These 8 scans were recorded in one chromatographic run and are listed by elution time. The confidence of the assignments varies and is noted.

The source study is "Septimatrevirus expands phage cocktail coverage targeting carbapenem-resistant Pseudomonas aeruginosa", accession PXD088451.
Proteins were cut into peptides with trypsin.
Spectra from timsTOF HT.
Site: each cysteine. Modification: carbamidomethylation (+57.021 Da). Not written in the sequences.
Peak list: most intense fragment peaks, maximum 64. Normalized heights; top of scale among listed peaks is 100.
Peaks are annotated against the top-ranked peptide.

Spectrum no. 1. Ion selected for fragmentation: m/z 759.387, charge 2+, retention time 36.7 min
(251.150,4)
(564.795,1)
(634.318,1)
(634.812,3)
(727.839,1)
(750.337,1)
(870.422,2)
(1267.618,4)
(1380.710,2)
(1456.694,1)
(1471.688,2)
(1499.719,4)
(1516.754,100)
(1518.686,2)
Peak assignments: 870.422: y8 | 1267.618: y13 | 634.318: y13^2 | 1380.710: y14 | 251.150: b2
Matches:
1) HLPSAAAPAEAEPEK [60%]
2) other [40%]

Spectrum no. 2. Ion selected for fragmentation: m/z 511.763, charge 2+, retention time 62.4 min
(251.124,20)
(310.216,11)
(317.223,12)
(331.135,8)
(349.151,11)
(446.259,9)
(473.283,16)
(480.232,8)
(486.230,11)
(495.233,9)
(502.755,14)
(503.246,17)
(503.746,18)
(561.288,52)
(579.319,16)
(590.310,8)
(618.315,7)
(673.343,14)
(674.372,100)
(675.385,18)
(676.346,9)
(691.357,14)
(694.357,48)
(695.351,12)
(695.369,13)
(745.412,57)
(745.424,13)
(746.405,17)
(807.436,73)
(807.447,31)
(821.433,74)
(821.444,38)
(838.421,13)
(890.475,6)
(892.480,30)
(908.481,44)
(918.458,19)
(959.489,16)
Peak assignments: 317.223: y3 | 446.259: y4 | 561.288: y5 | 674.372: y6 | 821.444: y7 | 908.481: y8 | 349.151: b3 | 890.475: y8-H2O | 331.135: b3-H2O | 502.755: p-H2O^2 | 503.246: p-NH3^2 | 503.746: p-NH3^2 M+1
Matches:
1) NSFLDEIGK [99%]

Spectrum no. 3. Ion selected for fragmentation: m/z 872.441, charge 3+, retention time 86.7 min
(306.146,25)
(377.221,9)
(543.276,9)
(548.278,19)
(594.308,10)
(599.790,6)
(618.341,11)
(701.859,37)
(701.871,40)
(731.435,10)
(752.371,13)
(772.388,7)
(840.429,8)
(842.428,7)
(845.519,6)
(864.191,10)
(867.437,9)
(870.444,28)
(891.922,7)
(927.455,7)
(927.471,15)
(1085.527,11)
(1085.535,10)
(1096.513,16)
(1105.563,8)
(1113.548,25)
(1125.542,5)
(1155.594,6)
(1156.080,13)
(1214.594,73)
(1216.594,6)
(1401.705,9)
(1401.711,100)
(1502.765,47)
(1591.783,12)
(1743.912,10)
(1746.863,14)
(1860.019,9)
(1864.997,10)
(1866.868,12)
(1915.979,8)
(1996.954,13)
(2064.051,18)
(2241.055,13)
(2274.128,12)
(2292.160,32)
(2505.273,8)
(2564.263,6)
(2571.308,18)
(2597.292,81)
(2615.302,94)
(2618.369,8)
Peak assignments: 618.341: y6 | 731.435: y7 | 1401.711: y13 | 1502.765: y14 | 1915.979: y18 | 870.444: b8 | 927.471: b9 | 1113.548: b10 | 1214.594: b11 | 1085.535: y21-NH3^2 | 1096.513: b10-NH3 | 548.278: b10-H2O^2 | 1866.868: b17-H2O | 2615.302: p
Matches:
1) KWNGDVAVGWTPDEDTLIELTAGK [90%]

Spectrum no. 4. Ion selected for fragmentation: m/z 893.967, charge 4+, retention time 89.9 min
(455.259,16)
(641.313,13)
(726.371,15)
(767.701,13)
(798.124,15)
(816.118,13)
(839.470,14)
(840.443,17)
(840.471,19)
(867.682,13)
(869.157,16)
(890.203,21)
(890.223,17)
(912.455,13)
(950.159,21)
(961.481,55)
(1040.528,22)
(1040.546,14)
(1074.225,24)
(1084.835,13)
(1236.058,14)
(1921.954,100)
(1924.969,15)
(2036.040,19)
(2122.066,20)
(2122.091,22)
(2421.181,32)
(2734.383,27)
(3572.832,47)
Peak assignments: 1921.954: y18 | 961.481: y18^2 | 641.313: y18^3 | 2122.066: y20 | 2421.181: y23 | 2734.383: y26 | 455.259: b5 | 726.371: b8 | 839.470: b9 | 1040.546: y10-H2O | 2036.040: b21-NH3 | 3572.832: p
Matches:
1) GGLQVGDVILSLNGQSINESADLPHLVGNMKPGDK [60%]
2) other [40%]

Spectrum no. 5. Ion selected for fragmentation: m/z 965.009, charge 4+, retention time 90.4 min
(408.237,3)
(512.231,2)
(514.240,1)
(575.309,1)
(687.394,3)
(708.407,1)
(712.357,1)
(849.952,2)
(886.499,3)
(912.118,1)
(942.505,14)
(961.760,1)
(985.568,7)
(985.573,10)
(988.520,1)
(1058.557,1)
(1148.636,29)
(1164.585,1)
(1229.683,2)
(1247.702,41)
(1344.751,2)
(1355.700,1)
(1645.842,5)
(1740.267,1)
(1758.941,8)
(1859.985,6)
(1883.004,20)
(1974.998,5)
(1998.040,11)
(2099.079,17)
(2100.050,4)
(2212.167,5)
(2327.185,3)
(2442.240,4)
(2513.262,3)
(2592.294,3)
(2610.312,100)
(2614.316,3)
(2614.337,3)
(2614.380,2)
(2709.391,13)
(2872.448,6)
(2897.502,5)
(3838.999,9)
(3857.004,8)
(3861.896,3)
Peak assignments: 849.952: y16^2 | 1883.004: y18 | 1998.040: y19 | 2099.079: y20 | 2212.167: y21 | 2442.240: y23 | 2513.262: y24 | 2610.312: y25 | 2709.391: y26 | 2872.448: y27 | 687.394: b7 | 408.237: b8^2 | 886.499: b9 | 985.568: b10 | 1148.636: b11 | 1247.702: b12 | 1344.751: b13 | 708.407: b14^2 | 1645.842: b16 | 1758.941: b17 | 1859.985: b18 | 1974.998: b19 | 2327.185: b23 | 2592.294: y25-H2O | 1229.683: b12-H2O | 3857.004: p
Matches:
1) KGSITSIQAVYVPADDLTDPSPATTFAHLDATVVLSR [90%]

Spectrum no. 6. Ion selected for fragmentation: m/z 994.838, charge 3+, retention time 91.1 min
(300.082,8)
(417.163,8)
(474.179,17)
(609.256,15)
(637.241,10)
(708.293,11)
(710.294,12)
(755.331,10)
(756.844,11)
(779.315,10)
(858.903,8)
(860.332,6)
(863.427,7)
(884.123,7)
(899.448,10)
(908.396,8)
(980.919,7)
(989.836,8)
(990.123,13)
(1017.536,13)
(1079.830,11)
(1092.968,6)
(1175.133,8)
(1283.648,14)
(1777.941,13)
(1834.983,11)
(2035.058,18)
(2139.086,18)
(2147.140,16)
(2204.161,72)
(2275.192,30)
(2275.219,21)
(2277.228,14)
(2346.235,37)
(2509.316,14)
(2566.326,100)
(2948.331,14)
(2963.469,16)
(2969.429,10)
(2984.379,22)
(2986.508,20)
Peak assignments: 1777.941: y16 | 1834.983: y17 | 1017.536: y19^2 | 2147.140: y20 | 2204.161: y21 | 2275.192: y22 | 2346.235: y23 | 2509.316: y24 | 2566.326: y25 | 1283.648: y25^2 | 417.163: b4 | 474.179: b5 | 637.241: b6 | 708.293: b7 | 779.315: b8 | 300.082: b3-H2O
Matches:
1) DSDVGYAAGLQAGILQELSKNASIEGGYR [90%]

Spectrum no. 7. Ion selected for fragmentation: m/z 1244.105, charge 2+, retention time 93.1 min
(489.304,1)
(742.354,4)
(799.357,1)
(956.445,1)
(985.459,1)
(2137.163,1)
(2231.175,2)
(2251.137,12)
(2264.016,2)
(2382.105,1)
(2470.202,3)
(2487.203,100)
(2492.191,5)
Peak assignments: 489.304: y5 | 742.354: b7 | 799.357: b8 | 985.459: b9 | 2487.203: p
Matches:
1) WNGDVAVGWTPDEDTLIELTAGK [60%]
2) other [40%]

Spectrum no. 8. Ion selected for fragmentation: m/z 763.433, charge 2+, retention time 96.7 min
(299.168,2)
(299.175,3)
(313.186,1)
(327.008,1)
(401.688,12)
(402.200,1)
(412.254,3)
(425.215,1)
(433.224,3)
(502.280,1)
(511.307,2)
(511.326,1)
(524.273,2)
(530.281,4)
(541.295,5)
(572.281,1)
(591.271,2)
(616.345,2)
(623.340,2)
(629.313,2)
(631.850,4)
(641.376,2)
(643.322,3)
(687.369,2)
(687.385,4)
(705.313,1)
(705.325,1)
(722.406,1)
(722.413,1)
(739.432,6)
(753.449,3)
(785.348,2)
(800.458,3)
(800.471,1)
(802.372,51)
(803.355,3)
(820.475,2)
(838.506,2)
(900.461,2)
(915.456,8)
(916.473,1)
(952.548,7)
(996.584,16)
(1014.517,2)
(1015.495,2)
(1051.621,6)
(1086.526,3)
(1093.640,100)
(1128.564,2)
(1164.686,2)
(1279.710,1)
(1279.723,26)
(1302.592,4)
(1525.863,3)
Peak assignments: 616.345: y5 | 687.385: y6 | 800.458: y7 | 996.584: y9 | 1093.640: y10 | 1279.710: y11 | 433.224: b3 | 530.281: b4 | 631.850: y11-NH3^2 | 502.280: a4 | 1525.863: p | 313.186: int. ALQ
Matches:
1) FVWPPVIAALQER [99%]